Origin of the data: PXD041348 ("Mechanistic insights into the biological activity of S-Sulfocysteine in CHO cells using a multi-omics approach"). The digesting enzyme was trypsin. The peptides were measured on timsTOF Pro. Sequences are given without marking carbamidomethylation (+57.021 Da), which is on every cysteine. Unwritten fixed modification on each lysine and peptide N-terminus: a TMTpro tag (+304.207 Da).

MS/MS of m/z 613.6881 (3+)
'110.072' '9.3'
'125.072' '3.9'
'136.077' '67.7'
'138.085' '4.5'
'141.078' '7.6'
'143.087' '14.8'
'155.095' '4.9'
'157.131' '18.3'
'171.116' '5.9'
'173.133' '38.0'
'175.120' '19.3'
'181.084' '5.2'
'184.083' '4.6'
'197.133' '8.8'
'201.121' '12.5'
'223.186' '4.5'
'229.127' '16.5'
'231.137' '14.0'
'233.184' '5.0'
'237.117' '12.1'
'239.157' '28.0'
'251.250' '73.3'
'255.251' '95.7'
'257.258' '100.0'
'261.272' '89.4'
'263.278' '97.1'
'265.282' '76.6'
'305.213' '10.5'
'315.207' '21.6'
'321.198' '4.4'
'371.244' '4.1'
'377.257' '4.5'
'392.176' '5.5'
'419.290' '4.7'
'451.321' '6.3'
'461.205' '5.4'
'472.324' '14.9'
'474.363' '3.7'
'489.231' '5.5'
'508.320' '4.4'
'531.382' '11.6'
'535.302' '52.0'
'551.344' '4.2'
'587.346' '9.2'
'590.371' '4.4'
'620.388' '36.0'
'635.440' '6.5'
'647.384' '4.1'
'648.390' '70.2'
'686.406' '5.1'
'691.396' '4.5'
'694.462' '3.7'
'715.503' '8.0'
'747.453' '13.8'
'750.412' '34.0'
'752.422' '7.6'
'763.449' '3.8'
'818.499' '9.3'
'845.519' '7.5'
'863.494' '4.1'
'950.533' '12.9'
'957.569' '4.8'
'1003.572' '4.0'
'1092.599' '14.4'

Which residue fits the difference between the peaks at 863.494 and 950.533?
The gap equals 87.039 and corresponds to serine (S), which has a residue mass of 87.032.

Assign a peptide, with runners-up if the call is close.
TEIVAASLYDLLAR
Chance of being right: 0.99

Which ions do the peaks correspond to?
136.077 [immonium Y] | 175.120 [y1] | 229.127 [y2-17] | 305.213 [whole tag] | 472.324 [y4] | 535.302 [b2] | 587.346 [y5] | 620.388 [a3] | 648.390 [b3] | 747.453 [b4] | 750.412 [y6] | 818.499 [b5] | 863.494 [y7] | 950.533 [y8] | 1003.572 [y9-18] | 1092.599 [y10]

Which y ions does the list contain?
y1, y4, y5, y6, y7, y8 and y10.

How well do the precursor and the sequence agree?
Expected m/z 613.6897; deviation -2.7 ppm.

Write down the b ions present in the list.
b2, b3, b4 and b5.

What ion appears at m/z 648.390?
The identity of the m/z 648.390 peak is b3: the first 3 residues (TEI), charge 1+.